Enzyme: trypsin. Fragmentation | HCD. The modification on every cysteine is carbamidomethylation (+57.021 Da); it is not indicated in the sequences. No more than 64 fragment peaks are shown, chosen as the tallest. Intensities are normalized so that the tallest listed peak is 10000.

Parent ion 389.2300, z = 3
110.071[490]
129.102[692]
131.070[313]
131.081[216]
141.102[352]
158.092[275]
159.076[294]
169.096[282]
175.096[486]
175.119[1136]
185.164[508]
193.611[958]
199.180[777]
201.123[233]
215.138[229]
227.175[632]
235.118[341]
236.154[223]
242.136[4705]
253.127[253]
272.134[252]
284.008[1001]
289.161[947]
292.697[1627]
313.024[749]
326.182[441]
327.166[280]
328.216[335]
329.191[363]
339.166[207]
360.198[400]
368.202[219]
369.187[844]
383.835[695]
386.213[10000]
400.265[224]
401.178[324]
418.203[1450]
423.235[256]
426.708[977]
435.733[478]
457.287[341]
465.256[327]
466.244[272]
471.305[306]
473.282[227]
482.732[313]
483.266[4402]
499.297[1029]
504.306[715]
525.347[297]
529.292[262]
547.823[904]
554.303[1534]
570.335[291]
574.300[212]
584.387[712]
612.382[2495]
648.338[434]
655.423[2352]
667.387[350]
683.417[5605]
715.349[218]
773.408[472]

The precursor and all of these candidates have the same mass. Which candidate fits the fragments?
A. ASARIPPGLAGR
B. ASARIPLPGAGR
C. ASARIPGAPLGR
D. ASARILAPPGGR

Choice D, ASARILAPPGGR. Count the b and y ions that match: 10 for A, 10 for B, 9 for C and 14 for D.

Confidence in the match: 0.99
Assigned peaks: y1 at 175.119, y3 at 289.161, y5 at 483.266, y5++ at 242.136, y6 at 554.303, y7 at 667.387, y10++ at 504.306, y11++ at 547.823, b2 at 159.076, b4 at 386.213, b4++ at 193.611, b5 at 499.297, b6 at 612.382, b7 at 683.417, y1-NH3 at 158.092, y3-NH3 at 272.134, y5-NH3 at 466.244, b4-H2O at 368.202, b4-NH3 at 369.187, a2 at 131.081, a5 at 471.305, a6 at 584.387, a7 at 655.423, internal-AP-CO at 141.102, internal-AP at 169.096, internal-IL-CO at 199.180, internal-IL at 227.175